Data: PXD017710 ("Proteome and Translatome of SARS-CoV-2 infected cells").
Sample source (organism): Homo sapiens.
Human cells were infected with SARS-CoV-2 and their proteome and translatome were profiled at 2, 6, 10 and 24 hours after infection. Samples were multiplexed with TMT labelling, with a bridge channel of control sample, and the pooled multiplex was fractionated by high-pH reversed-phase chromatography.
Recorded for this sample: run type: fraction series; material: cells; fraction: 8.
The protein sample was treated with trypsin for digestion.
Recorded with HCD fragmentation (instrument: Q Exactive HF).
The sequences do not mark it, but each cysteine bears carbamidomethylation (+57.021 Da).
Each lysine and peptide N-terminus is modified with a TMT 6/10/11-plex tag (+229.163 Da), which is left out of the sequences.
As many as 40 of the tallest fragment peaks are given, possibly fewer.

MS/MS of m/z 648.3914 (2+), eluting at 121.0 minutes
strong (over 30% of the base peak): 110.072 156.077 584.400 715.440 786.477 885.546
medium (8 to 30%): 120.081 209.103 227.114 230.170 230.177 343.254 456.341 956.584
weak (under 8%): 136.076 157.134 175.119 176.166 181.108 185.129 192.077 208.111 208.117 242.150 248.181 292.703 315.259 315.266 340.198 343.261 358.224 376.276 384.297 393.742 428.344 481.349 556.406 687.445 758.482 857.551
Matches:
#1 LIQMAVALAH (99%)
Modifications: only the fixed ones
Elemental formula: C56[13C]4H103N14[15N]O14S
Calculated mass: 1294.7634 Da
Intensity explained: 86%
Source protein: 2',5'-phosphodiesterase 12 (PDE12, Q6L8Q7)
Location: 468-477
Taxon: Homo sapiens
Cleavage: one end was not made by the enzyme
Peak identities: imm(H) = 110.072 | y1 = 156.077 | internal AL-CO = 157.134 | internal AL = 185.129 | y2-H2O = 209.103 | y2 = 227.114 | whole tag = 230.170 | internal IQ = 242.150 | a1 = 315.259 | y3 = 340.198 | b1 = 343.254 | a2 = 428.344 | b2 = 456.341 | a3 = 556.406 | b3 = 584.400 | a4 = 687.445 | b4 = 715.440 | a5 = 758.482 | b5 = 786.477 | a6 = 857.551 | b6 = 885.546 | b7 = 956.584